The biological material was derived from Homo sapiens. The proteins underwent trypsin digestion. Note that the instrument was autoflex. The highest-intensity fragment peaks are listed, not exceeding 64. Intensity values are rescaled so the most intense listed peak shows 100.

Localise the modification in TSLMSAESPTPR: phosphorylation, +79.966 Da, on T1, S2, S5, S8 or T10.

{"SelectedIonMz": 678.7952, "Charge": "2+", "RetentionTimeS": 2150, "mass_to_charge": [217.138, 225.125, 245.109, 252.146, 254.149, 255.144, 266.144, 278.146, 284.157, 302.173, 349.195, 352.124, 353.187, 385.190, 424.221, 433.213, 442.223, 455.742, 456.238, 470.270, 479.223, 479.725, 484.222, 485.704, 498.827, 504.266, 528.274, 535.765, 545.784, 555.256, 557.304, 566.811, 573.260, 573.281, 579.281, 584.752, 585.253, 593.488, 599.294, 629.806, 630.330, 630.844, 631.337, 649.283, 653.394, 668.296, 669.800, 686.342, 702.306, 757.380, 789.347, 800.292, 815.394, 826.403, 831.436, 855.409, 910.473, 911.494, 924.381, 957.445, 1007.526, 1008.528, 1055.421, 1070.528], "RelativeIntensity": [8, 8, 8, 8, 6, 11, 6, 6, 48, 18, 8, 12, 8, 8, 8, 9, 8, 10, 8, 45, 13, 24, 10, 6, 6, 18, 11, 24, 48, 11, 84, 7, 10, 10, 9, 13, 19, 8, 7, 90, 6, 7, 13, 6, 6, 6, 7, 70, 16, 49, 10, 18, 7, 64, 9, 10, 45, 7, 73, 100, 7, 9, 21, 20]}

Ion(s) b3 at 302.173, y8 at 924.381 and y9 at 1055.421: match for S5, no match for S2. The signal assigned to y5 at 557.304, y6 at 686.342 and y7 at 757.380 is compatible with S5 and not with S8. S5 fits b3 at 302.173, y8 at 924.381 and y9 at 1055.421; the alternative, T1, fails to. The modification lies on S5, hence TSLMS(ph)AESPTPR.

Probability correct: 0.99
Assignments:
y9-H3PO4: 957.45
prec-H3PO4^2+: 629.81
y5: 557.30
y8: 924.38
y6: 686.34
y8-H3PO4: 826.40
y7: 757.38
b3-H2O: 284.16
y4: 470.27
y10-H3PO4^2+: 535.77
y9: 1055.42
y10-H3PO4: 1070.53
y10^2+ M+1: 585.25
b7: 800.29
b3: 302.17
b7-H3PO4: 702.31
y9-H3PO4^2+: 479.22
y10^2+: 584.75
y2-NH3: 255.14
b8-H3PO4: 789.35
b6-H3PO4: 573.26
y11-H3PO4^2+: 579.28
b4: 433.21
prec-H2O^2+: 669.80